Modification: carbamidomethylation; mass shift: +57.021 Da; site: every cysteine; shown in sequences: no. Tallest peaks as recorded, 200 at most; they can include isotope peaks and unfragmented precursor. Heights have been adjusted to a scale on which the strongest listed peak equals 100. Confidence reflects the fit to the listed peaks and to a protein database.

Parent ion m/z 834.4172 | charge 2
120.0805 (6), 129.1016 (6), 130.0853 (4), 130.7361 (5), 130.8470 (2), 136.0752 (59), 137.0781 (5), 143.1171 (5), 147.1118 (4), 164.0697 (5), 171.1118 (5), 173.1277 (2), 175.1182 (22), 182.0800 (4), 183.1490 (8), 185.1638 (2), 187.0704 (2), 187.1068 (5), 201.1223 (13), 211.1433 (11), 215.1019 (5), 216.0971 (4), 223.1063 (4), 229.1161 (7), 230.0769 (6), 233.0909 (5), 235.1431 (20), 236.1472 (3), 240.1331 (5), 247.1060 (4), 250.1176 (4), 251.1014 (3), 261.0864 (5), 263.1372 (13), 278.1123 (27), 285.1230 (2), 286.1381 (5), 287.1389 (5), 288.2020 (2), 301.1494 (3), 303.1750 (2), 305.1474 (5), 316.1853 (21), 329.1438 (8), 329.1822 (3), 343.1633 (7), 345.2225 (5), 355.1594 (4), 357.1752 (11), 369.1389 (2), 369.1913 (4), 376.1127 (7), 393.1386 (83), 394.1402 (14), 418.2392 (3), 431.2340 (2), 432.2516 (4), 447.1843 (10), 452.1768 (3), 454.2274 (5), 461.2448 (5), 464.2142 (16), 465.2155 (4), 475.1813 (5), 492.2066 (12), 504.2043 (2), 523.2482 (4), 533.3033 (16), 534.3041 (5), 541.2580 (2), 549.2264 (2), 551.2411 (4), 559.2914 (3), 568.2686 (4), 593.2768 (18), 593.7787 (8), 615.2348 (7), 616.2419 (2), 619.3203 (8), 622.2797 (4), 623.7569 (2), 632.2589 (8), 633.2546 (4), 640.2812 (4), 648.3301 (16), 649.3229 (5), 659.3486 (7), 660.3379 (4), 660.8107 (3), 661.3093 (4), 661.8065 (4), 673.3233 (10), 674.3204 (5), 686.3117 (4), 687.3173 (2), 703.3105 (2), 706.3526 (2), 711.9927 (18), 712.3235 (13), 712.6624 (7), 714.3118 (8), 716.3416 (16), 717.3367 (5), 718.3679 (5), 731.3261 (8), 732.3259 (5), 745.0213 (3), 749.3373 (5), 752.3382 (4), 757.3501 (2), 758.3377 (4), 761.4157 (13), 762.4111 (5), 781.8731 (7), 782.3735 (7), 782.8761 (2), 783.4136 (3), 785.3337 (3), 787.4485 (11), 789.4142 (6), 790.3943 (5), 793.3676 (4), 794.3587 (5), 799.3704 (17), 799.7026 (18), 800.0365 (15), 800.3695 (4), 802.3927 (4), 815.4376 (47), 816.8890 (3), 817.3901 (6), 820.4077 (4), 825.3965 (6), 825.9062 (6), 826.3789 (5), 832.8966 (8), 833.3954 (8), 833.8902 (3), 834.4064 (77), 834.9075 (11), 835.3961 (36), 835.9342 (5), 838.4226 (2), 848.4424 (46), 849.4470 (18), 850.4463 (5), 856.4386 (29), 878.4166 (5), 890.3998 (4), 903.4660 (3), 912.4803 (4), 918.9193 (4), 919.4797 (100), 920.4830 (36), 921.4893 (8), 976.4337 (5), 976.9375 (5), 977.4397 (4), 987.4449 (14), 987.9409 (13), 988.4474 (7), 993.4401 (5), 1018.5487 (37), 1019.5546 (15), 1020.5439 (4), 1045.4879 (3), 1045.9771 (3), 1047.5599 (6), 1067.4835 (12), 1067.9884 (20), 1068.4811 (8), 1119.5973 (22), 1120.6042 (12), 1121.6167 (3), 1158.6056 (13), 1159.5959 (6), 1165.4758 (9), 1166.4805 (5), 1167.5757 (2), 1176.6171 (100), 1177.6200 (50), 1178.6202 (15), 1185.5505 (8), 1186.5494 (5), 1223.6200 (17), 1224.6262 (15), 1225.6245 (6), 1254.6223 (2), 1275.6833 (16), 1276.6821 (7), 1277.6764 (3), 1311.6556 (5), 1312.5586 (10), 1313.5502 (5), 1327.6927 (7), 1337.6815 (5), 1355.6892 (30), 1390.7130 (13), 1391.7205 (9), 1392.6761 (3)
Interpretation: YNDVGTVASIDTSGIR (very high)
Mods: none | Molecular formula: C70H114N20O27 | Cleavages seen: 14 of 15 | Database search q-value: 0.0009 | Observed mass: 1666.820 Da | Cleavage: one end was not made by the enzyme
Matched peaks:
1176.62 y12+
919.48 y9+
393.14 b3+
834.41 precursor++
136.08 imm Y
1177.62 y12+ M+1
848.44 y8+
1018.55 y10+
920.48 y9+ M+1
278.11 b2+
1119.60 y11+
175.12 y1+
849.45 y8+ M+1
533.30 y5+
464.21 a4+
648.33 y6+
1275.68 y13+
1019.55 y10+ M+1
1178.62 y12+ M+2
394.14 b3+ M+1
201.12 int. TV
1158.61 y12-H2O+
1390.71 y14+
761.42 y7+
1120.60 y11+ M+1
492.21 b4+
834.91 precursor++ M+1
1391.72 y14+ M+1
731.33 b7-H2O+
632.26 b6-H2O+
329.14 int. NDV
921.49 y9+ M+2
1276.68 y13+ M+1
376.11 b3-NH3+
229.12 int. ID
230.08 int. ND
534.30 y5+ M+1
345.22 y3+
261.09 b2-NH3+
732.33 b7-H2O+ M+1
187.11 int. DV-CO
143.12 int. VA-CO
137.08 imm Y M+1
475.18 b4-NH3+
749.34 b7+
850.45 y8+ M+2
215.10 int. DV
171.11 int. VA
465.22 a4+ M+1
633.25 b6-NH3+
432.25 y4+
250.12 a2+
1277.68 y13+ M+2
329.18 int. GTVA
1121.62 y11+ M+2
288.20 y2+
549.23 b5+
173.13 int. TV-CO

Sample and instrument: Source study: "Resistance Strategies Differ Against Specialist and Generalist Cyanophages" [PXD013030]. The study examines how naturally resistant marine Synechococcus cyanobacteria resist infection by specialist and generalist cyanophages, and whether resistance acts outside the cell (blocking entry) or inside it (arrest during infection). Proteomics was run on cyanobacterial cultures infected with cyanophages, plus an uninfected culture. Digested with trypsin. Spectra from Q Exactive, fragmentation method HCD.